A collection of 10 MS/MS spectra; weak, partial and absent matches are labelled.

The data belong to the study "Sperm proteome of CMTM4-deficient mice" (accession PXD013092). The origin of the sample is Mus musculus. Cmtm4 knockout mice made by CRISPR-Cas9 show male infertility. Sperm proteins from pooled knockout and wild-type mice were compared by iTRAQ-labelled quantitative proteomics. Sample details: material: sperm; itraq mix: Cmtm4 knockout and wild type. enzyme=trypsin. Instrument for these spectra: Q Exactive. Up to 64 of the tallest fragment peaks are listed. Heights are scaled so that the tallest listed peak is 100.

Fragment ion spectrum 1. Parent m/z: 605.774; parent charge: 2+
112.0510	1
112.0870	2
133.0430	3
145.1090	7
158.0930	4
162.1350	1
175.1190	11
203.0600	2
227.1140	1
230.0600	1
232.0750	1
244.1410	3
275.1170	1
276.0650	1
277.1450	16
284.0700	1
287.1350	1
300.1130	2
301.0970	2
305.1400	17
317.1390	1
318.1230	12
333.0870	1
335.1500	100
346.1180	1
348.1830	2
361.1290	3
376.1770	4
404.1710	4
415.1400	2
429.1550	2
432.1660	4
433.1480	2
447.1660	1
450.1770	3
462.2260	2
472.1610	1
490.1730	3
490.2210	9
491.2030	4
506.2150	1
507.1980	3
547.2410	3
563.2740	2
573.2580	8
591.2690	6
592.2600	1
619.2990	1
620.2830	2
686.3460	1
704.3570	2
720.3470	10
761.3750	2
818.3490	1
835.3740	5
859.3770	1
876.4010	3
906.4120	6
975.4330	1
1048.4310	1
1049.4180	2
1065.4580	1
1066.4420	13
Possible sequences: {"[iTRAQ4plex]-C[Carbamidomethyl]ANTLGN[Deamidated]C[Carbamidomethyl]R": 0.99}
Modified residues: an iTRAQ 4-plex tag on the N-terminus, carbamidomethylation on C1, deamidation on N7 and carbamidomethylation on C8
Calculated monoisotopic mass: 1209.5352 Da
Peaks accounted for: y1 175.1190, y2 335.1500, y3 450.1770, y4 507.1980, y5 620.2830, y7 835.3740, y8 906.4120, b1 305.1400, b2 376.1770, b3 490.2210, b4 591.2690, b5 704.3570, b6 761.3750, b7 876.4010, y1-NH3 158.0930, y2-H2O 317.1390, y2-NH3 318.1230, y3-H2O 432.1660, y3-NH3 433.1480, y4-NH3 490.1730, y7-NH3 818.3490, b4-H2O 573.2580, b5-H2O 686.3460, b7-NH3 859.3770, a1 277.1450, a2 348.1830, a3 462.2260, a4 563.2740, int N[Deamidated]C[Carbamidomethyl] 276.0650, int ANT 287.1350, int GN[Deamidated]C[Carbamidomethyl] 333.0870, R-NH3 immonium 112.0870, C(cam) immonium 133.0430, tag ion 145.1090

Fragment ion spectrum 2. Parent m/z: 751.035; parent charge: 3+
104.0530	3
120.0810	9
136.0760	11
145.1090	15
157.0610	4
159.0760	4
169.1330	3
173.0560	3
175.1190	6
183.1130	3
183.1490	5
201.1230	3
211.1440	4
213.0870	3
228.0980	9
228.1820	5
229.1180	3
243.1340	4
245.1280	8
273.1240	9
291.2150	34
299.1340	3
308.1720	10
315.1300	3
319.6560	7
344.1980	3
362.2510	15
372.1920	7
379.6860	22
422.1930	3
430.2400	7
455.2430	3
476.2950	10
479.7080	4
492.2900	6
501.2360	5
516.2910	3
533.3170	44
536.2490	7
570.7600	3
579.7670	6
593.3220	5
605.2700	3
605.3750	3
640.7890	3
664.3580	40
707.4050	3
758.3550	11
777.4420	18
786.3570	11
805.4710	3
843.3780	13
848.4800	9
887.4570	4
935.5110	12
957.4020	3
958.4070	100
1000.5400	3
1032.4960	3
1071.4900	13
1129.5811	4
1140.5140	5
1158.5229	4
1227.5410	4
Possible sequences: {"[iTRAQ4plex]-YFD[Dehydrated]SFGDLSSASAIMGNAK[iTRAQ4plex]": 0.45, "[iTRAQ4plex]-YFDS[Dehydrated]FGDLSSASAIMGNAK[iTRAQ4plex]": 0.40}
Positional isomers that this scan does not fully resolve.
Peaks accounted for for the first candidate: y1 291.2150, y2 362.2510, y3 476.2950, y4 533.3170, y5 664.3580, y6 777.4420, y7 848.4800, y8 935.5110, b1 308.1720, b2 455.2430, b5 786.3570, b6 843.3780, b7 958.4070, b8 1071.4900, b9 1158.5229, y4-NH3 516.2910, b9-H2O 1140.5140, b10-H2O 1227.5410, int SA 159.0760, int GD 173.0560, int LS-H2O 183.1130, int LS 201.1230, int DL 229.1180, M immonium 104.0530, F immonium 120.0810, Y immonium 136.0760, tag ion 145.1090

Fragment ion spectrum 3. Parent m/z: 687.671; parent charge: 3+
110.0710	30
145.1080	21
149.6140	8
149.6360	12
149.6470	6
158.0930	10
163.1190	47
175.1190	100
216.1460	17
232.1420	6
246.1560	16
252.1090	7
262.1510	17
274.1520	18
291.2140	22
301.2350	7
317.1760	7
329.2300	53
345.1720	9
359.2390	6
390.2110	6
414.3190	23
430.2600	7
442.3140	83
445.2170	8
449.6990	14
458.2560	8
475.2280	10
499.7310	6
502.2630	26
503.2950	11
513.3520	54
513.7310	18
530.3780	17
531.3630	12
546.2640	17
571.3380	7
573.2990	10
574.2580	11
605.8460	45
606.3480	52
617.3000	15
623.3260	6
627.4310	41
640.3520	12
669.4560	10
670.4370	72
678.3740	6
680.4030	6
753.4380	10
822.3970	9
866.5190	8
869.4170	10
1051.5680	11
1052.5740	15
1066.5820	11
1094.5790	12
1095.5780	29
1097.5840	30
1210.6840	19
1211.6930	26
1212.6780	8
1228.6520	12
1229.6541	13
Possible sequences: {"[iTRAQ4plex]-YNHSHDQLVLTGSSDSR at M+1": 0.50, "anything else": 0.50}
Peaks accounted for: y1 175.1190, y2 262.1510, y8 822.3970, b6²⁺ 449.6990, b7²⁺ 513.7310, y1-NH3 158.0930, y11-NH3²⁺ 573.2990, H immonium 110.0710, tag ion 145.1080

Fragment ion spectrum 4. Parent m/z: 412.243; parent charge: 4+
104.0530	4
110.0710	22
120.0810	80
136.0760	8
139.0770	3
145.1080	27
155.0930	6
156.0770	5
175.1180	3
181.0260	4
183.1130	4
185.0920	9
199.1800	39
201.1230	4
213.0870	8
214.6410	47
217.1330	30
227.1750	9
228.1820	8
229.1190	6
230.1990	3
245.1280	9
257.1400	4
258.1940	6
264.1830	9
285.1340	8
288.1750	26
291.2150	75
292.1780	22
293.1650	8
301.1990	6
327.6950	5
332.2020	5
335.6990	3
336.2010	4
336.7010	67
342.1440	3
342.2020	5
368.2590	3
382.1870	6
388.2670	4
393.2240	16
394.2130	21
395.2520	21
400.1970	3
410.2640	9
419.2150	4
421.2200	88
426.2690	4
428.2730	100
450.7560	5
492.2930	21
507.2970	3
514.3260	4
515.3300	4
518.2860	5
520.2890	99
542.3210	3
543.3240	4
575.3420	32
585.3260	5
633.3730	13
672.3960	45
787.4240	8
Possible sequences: {"[iTRAQ4plex]-FEVILIDPFHK[iTRAQ4plex]": 0.99}
Modified residues: an iTRAQ 4-plex tag on the N-terminus and an iTRAQ 4-plex tag on K11
Calculated monoisotopic mass: 1644.9483 Da
Peaks accounted for: y1 291.2150, y2 428.2730, y2²⁺ 214.6410, y3 575.3420, y3²⁺ 288.1750, y4 672.3960, y4²⁺ 336.7010, y5 787.4240, y5²⁺ 394.2130, y6²⁺ 450.7560, y7²⁺ 507.2970, b1 292.1780, b2 421.2200, b3 520.2890, b4 633.3730, y2-H2O 410.2640, a1 264.1830, a2 393.2240, a3 492.2930, int DP-CO 185.0920, int IL-CO 199.1800, int EV-CO 201.1230, int DP 213.0870, int PF-CO 217.1330, int IL 227.1750, int EV 229.1190, int PF 245.1280, int FH-CO 257.1400, int FH 285.1340, int EVI 342.2020, int PFH 382.1870, H immonium 110.0710, F immonium 120.0810, tag ion 145.1080

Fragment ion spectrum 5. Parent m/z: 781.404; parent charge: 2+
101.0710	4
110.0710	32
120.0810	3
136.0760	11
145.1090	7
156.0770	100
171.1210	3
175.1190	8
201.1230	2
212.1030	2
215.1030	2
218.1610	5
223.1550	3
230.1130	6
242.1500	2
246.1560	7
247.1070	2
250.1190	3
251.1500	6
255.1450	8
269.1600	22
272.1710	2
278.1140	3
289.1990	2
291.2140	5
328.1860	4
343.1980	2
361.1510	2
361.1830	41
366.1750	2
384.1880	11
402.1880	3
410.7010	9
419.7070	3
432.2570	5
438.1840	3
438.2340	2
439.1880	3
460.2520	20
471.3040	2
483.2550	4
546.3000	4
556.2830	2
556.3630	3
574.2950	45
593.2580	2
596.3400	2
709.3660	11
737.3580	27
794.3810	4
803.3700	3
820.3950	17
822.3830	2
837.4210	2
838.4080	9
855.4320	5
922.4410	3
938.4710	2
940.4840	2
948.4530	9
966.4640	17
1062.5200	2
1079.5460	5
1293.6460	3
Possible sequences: {"[iTRAQ4plex]-TDVNYTQLVDLH": 0.99}
Modified residues: an iTRAQ 4-plex tag on the N-terminus
Calculated monoisotopic mass: 1560.7906 Da
Peaks accounted for: y1 156.0770, y2 269.1600, y3 384.1880, y4 483.2550, y5 596.3400, b1 246.1560, b2 361.1830, b3 460.2520, b4 574.2950, b5 737.3580, b6 838.4080, b7 966.4640, b8 1079.5460, b10 1293.6460, y2-H2O 251.1500, y3-H2O 366.1750, b4-H2O 556.2830, b6-H2O 820.3950, b7-H2O 948.4530, b8-NH3 1062.5200, a1 218.1610, a3 432.2570, a4 546.3000, a5 709.3660, a7 938.4710, int TQ-H2O 212.1030, int DV 215.1030, int TQ 230.1130, int QL 242.1500, int NY-CO 250.1190, int NY 278.1140, int LVD 328.1860, int TQL 343.1980, Q immonium 101.0710, H immonium 110.0710, Y immonium 136.0760, tag ion 145.1090

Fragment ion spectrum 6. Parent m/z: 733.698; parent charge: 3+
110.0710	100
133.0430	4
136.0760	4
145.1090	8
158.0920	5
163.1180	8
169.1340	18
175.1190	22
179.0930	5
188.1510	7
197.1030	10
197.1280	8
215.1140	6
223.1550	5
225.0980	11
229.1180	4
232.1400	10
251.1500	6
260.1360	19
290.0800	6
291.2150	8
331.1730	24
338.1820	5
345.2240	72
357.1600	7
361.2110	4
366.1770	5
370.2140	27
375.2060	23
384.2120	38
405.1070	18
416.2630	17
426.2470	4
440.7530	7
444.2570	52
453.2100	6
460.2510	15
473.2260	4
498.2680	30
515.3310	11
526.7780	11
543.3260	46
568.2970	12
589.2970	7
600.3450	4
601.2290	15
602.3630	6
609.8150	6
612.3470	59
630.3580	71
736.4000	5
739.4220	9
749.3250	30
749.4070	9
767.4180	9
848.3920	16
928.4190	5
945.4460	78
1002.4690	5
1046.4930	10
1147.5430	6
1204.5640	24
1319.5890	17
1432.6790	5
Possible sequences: {"[iTRAQ4plex]-N[Deamidated]ALVSHLDGTTPVC[Carbamidomethyl]EDIGR": 0.99}
Modified residues: an iTRAQ 4-plex tag on the N-terminus, deamidation on N1 and carbamidomethylation on C14
Calculated monoisotopic mass: 2198.0759 Da
Peaks accounted for: y1 175.1190, y2 232.1400, y3 345.2240, y4 460.2510, y5 589.2970, y6 749.3250, y7 848.3920, y8 945.4460, y8²⁺ 473.2260, y9 1046.4930, y10 1147.5430, y11 1204.5640, y12 1319.5890, y13 1432.6790, b1 260.1360, b2 331.1730, b3 444.2570, b4 543.3260, b5 630.3580, b6 767.4180, b6²⁺ 384.2120, b7²⁺ 440.7530, b8²⁺ 498.2680, b9²⁺ 526.7780, y1-NH3 158.0920, y2-NH3 215.1140, y8-NH3 928.4190, b3-H2O 426.2470, b5-H2O 612.3470, b6-H2O 749.4070, b6-H2O²⁺ 375.2060, b10-H2O²⁺ 568.2970, a3 416.2630, a4 515.3310, a5 602.3630, a6 739.4220, int PV-CO 169.1340, int SH-CO 197.1030, int PV 197.1280, int HL-CO 223.1550, int SH 225.0980, int LD 229.1180, int HL 251.1500, int C[Carbamidomethyl]E 290.0800, int SHL 338.1820, int PVC[Carbamidomethyl] 357.1600, int HLD 366.1770, int C[Carbamidomethyl]ED 405.1070, int SHLD 453.2100, int PVC[Carbamidomethyl]ED 601.2290, H immonium 110.0710, C(cam) immonium 133.0430, tag ion 145.1090

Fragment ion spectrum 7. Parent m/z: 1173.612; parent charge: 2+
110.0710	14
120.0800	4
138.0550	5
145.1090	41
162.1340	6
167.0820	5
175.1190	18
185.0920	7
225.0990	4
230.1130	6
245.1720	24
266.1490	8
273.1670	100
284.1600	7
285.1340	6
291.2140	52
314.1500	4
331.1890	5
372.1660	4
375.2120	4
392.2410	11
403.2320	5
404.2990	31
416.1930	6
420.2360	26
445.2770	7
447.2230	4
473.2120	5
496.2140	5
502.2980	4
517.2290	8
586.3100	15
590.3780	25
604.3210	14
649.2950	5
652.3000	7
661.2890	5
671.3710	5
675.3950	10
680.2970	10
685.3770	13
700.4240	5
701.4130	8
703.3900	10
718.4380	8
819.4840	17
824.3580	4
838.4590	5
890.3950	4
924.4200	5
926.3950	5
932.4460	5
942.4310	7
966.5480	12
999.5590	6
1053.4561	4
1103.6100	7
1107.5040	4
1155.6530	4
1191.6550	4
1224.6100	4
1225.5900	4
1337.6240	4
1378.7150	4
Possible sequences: {"[iTRAQ4plex]-QFPSVYTSTSHFTQWIK[iTRAQ4plex] at M+1": 0.99}
Modified residues: an iTRAQ 4-plex tag on the N-terminus and an iTRAQ 4-plex tag on K17
Calculated monoisotopic mass: 2344.2096 Da
Peaks accounted for: y1 291.2140, y2 404.2990, y3 590.3780, y4 718.4380, y5 819.4840, y6 966.5480, y7 1103.6100, y10 1378.7150, b1 273.1670, b2 420.2360, b4 604.3210, b5 703.3900, y4-H2O 700.4240, y4-NH3 701.4130, b4-H2O 586.3100, b5-H2O 685.3770, b10-H2O 1224.6100, b10-NH3 1225.5900, a1 245.1720, a2 392.2410, a5 675.3950, int PS-H2O 167.0820, int PS 185.0920, int SH 225.0990, int TQ 230.1130, int PSV-H2O 266.1490, int PSV 284.1600, int HF 285.1340, int SHF 372.1660, int TQW 416.1930, int PSVY 447.2230, int TSHF 473.2120, H immonium 110.0710, F immonium 120.0800, tag ion 145.1090

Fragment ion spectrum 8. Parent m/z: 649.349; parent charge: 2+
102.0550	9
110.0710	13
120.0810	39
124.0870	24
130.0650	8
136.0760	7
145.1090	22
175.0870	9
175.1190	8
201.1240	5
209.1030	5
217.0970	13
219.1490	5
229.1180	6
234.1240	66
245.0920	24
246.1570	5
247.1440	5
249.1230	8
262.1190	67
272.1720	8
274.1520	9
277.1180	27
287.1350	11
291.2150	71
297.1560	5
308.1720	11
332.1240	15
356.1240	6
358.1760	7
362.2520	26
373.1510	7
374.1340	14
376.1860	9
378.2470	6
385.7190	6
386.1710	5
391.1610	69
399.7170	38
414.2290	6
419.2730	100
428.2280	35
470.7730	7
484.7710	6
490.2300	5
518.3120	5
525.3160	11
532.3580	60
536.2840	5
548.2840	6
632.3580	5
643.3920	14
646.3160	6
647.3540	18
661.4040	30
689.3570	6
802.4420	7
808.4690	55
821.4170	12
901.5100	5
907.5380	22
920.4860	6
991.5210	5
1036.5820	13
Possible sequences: {"NFEVFEIGAK[iTRAQ4plex]": 0.99}
Modified residues: an iTRAQ 4-plex tag on K10
Calculated monoisotopic mass: 1296.6836 Da
Peaks accounted for: y1 291.2150, y2 362.2520, y3 419.2730, y4 532.3580, y5 661.4040, y6 808.4690, y7 907.5380, y8 1036.5820, b2 262.1190, b3 391.1610, b4 490.2300, y5-H2O 643.3920, b2-NH3 245.0920, b3-H2O 373.1510, b3-NH3 374.1340, a2 234.1240, int EV-CO 201.1240, int VF-CO 219.1490, int EV 229.1180, int VF 247.1440, int FE-CO 249.1230, int FE 277.1180, int FEV-H2O 358.1760, int FEV 376.1860, E immonium 102.0550, F immonium 120.0810, tag ion 145.1090

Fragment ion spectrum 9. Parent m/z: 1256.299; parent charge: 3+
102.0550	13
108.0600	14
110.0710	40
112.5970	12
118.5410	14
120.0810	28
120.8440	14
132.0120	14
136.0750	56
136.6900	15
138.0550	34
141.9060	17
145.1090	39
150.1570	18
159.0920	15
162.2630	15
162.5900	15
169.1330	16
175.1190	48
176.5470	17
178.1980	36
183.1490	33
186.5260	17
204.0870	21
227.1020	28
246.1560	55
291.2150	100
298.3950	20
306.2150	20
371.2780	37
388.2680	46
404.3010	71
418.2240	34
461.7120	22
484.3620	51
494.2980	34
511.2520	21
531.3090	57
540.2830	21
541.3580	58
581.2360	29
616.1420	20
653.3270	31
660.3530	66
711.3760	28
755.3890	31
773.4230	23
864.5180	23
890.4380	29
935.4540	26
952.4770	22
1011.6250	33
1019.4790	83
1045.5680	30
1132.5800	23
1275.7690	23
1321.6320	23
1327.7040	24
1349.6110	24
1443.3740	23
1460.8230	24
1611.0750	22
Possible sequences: {"[iTRAQ4plex]-C[Carbamidomethyl]LLETEELGC[Carbamidomethyl]LLGSDTC[Carbamidomethyl]LTPLGSSC[Carbamidomethyl]VTLHIK[iTRAQ4plex] at M+2": 0.90}
Modified residues: an iTRAQ 4-plex tag on the N-terminus, carbamidomethylation on C1, carbamidomethylation on C10, carbamidomethylation on C17, carbamidomethylation on C25 and an iTRAQ 4-plex tag on K31
Calculated monoisotopic mass: 3763.8748 Da
Peaks accounted for: y1 291.2150, y2 404.3010, y3 541.3580, b2 418.2240, b3 531.3090, b4 660.3530, b6 890.4380, b7 1019.4790, b8 1132.5800, b10 1349.6110, a10 1321.6320, E immonium 102.0550, H immonium 110.0710, tag ion 145.1090

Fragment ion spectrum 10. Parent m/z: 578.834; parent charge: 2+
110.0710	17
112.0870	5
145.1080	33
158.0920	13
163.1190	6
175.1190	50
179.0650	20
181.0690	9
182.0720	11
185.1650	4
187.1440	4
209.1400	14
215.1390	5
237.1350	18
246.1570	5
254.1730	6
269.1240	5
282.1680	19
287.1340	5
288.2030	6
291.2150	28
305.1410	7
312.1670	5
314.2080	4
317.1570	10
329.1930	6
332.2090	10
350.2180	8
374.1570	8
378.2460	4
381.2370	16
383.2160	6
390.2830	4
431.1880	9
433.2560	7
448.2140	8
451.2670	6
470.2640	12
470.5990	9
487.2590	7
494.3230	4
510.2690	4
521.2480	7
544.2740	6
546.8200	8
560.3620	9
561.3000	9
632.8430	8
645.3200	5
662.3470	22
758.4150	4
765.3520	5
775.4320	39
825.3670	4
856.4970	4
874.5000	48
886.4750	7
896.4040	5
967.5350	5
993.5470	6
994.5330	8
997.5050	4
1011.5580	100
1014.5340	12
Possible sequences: {"[iTRAQ4plex]-HVITLGSER at M+1": 0.99}
Modified residues: an iTRAQ 4-plex tag on the N-terminus
Calculated monoisotopic mass: 1154.6530 Da
Peaks accounted for: y1 175.1190, y4 448.2140, y5 561.3000, y6 662.3470, y7 775.4320, y8 874.5000, b1 282.1680, b2 381.2370, b3 494.3230, y1-NH3 158.0920, y2-NH3 287.1340, y4-NH3 431.1880, y5-NH3 544.2740, y6-NH3 645.3200, y8-H2O 856.4970, a1 254.1730, int VIT 314.2080, H immonium 110.0710, R-NH3 immonium 112.0870, tag ion 145.1080